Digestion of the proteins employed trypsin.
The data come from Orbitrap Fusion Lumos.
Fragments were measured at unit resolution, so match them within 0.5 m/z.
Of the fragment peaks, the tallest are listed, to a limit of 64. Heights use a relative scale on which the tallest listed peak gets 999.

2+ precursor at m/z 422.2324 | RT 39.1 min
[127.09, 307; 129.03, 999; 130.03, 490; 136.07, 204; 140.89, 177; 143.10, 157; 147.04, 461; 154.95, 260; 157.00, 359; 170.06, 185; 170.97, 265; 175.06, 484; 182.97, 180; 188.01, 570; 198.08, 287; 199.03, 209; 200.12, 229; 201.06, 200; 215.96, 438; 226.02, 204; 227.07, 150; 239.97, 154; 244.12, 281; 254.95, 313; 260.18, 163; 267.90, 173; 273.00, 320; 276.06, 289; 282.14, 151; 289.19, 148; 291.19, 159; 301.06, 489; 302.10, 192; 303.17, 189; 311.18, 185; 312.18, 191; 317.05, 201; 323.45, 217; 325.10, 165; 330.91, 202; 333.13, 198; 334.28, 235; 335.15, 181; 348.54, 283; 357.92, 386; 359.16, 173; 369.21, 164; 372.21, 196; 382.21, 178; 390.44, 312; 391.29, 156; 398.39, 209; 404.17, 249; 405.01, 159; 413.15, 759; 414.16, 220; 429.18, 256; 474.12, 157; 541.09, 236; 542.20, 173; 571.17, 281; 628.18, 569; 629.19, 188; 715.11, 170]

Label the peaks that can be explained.
129.03  y1-H2O
147.04  y1
188.01  a2
198.08  b2-H2O
215.96  b2
226.02  y2-H2O
244.12  y2
330.91  y3
413.15  prec-H2O²⁺
541.09  y5
628.18  y6
629.19  y6 M+1
715.11  y7

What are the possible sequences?
  QSSPISPK: very high, 98%

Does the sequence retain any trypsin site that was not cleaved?
Missed sites: 0.

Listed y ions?
y1, y2, y3, y5, y6 and y7.

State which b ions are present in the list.
b2.

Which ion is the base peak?
The peak at m/z 129.03 is the ion y1-H2O, which here means the last residue (K), charge 1+ after loss of water.